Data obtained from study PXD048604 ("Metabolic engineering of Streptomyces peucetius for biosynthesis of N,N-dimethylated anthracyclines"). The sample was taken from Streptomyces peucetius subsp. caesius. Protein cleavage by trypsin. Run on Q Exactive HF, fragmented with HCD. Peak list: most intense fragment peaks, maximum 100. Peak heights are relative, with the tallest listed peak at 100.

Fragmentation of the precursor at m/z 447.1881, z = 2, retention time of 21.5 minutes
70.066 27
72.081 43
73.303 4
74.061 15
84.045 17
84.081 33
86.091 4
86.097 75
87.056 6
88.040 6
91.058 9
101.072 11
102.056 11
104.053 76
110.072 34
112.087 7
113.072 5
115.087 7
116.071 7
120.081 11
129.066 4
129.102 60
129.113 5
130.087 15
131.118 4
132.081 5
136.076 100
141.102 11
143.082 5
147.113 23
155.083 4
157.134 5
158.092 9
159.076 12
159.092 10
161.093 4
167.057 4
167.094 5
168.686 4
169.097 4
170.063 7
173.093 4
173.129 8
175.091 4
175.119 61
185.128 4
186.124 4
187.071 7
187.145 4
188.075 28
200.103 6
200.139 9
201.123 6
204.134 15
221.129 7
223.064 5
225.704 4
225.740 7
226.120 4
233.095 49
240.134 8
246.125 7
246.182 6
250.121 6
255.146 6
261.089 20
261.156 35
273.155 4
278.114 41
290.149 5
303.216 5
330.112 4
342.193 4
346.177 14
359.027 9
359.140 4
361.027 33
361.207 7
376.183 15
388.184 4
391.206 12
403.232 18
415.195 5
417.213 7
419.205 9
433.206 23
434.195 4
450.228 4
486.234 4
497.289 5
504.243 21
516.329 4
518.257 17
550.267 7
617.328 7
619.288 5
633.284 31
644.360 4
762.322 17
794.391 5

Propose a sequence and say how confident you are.
MEDDLDR
How sure: near certain

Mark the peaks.
- 84.045: Imm-E-H2O
- 86.097: Imm-L/I
- 88.040: Imm-D
- 102.056: Imm-E
- 104.053: Imm-M
- 112.087: Imm-R-NH3
- 129.113: Imm-R
- 158.092: y1-NH3
- 175.119: y1
- 233.095: a2
- 261.089: b2
- 290.149: y2
- 403.232: y3
- 518.257: y4
- 633.284: y5
- 762.322: y6

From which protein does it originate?
DNA topoisomerase 1 (topA, A0ABY6I9D3), residues 573 to 579.

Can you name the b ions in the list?
b2.

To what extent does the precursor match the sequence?
The calculated m/z equals 447.1871; accordingly, the error equals +2.2 ppm.

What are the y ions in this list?
y1, y2, y3, y4, y5 and y6.